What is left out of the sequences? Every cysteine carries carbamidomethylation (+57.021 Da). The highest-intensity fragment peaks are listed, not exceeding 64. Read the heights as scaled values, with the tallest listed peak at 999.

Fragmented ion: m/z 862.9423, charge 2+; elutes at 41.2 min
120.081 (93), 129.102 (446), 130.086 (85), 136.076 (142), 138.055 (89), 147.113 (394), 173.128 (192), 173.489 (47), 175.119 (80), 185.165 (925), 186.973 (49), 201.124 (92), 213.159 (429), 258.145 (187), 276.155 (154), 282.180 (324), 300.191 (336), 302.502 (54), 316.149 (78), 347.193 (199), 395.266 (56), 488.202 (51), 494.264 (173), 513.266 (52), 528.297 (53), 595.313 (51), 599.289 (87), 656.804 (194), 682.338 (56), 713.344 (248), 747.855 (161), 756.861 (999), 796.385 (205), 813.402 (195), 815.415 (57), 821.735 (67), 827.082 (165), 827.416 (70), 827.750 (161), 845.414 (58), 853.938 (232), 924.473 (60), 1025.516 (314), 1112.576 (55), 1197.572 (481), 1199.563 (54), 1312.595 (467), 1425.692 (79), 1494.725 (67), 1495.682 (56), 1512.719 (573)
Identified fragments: 120.08: immonium F, 129.10: y(1)-H2O, 130.09: y(1)-NH3, 147.11: y(1), 173.13: IS-CO internal, 185.17: a(2), 201.12: IS internal, 213.16: b(2), 258.15: y(2)-H2O, 276.16: y(2), 282.18: b(3)-H2O, 300.19: b(3), 316.15: SLD internal, 347.19: y(3), 395.27: b(4)-H2O, 494.26: y(4), 513.27: y(9)^2, 528.30: b(5), 595.31: y(5), 599.29: y(11)^2, 656.80: y(12)^2, 682.34: y(6), 713.34: y(13)^2, 747.86: y(14)-H2O^2, 756.86: y(14)^2, 796.39: y(7), 813.40: y(15)^2, 853.94: prec-H2O^2, 924.47: y(8), 1025.52: y(9), 1197.57: y(11), 1312.60: y(12), 1425.69: y(13), 1495.68: y(14)-NH3, 1512.72: y(14)
Possible identities:
1) VISLDGDTKNSTFAEK | secure, 99%
PTMs: none
Monoisotopic mass: 1723.8628 Da
Precursor error: +4.2 ppm
Intensity explained: 87%
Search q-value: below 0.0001
Protein: transketolase (100115215, A0A7M7G1J0)
Observed mass: 1723.870 Da
Residues the ladder does not order: G6-D7

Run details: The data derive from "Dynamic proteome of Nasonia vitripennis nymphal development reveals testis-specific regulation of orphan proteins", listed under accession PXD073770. Species sampled: Nasonia vitripennis. Proteolysis was carried out with trypsin. For these measurements the instrument was Q Exactive HF.